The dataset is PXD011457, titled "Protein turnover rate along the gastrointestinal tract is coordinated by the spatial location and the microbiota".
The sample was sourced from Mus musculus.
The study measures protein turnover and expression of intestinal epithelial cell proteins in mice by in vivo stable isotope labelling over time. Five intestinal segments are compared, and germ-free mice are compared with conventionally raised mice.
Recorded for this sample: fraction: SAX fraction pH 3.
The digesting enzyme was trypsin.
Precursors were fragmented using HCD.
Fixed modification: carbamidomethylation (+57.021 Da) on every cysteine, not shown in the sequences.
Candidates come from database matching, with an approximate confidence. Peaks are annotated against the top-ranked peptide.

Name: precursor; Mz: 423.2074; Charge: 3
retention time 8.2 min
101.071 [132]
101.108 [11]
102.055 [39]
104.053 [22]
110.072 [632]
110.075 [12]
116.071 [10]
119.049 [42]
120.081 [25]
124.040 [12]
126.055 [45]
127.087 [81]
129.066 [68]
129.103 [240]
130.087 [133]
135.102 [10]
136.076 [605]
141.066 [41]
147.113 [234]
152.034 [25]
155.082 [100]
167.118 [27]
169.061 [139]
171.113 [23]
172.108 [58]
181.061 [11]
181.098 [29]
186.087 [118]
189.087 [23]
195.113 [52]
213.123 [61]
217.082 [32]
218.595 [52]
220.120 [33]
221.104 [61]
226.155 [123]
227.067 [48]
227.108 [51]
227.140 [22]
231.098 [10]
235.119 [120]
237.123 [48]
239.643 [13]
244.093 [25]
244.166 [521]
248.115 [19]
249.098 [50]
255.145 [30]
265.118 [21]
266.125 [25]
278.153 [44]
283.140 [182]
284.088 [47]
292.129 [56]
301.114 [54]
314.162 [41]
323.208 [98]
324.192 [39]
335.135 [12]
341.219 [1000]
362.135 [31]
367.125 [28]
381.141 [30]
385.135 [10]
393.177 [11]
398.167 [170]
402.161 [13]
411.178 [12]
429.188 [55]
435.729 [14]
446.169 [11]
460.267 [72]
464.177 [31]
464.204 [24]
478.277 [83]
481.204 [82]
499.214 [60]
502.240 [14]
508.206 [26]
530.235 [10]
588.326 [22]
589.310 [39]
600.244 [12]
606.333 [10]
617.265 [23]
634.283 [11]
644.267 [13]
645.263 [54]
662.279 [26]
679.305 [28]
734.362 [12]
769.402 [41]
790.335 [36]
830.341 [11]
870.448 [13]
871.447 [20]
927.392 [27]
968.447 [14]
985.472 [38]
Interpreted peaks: y1 +K = 147.113, y2 +P = 244.166, y3 +P = 341.219, y3(2+) = 171.113, b3 +HWS = 411.178, b8 = 830.341, b9 +P = 927.392, b9(2+) = 464.204, y1-18 = 129.103, y1-17 = 130.087, y2-18 = 226.155, y2-17 = 227.140, y3-18 = 323.208, y3-17 = 324.192, imm(K) = 101.108, imm(H) = 110.072
Shortlist:
#1 HWSSSSASPPPK 90%
Mods: none
Molecular formula: C56H82N16O18
Calculated monoisotopic mass: 1266.5993 Da
Error: +0.8 ppm
Matched intensity: 44%
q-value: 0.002
Protein match: Serine/arginine repetitive matrix protein 3 (Srrm3, Q80WV7)
Protein positions: 158-169
Observed mass: 1266.600 Da